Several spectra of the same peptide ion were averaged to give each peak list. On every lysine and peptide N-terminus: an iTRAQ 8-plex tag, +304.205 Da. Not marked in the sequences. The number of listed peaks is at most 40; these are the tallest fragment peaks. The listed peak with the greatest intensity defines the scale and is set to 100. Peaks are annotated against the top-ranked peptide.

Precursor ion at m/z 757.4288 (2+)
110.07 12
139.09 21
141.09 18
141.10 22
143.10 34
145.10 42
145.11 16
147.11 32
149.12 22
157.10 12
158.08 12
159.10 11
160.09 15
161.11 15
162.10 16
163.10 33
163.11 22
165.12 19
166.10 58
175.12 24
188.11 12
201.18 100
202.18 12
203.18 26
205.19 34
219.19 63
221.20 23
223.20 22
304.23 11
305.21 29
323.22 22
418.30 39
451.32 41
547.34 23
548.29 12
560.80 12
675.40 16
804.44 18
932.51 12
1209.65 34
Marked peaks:
* 451.32 = y1
* 418.30 = b1
* 547.34 = b2
* 675.40 = b3
* 804.44 = b4
* 932.51 = b5
* 305.21 = cleaved tag
Best hit: LEQEQMK (high)
Mods: only the fixed ones
Share of listed intensity explained: 17%
Source protein: Large ribosomal subunit protein bL19 (rplS, P0A7K6)
Taxon: Escherichia coli
Order not shown by the fragments: none

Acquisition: Biological source: Escherichia coli. The method of fragmentation was HCD.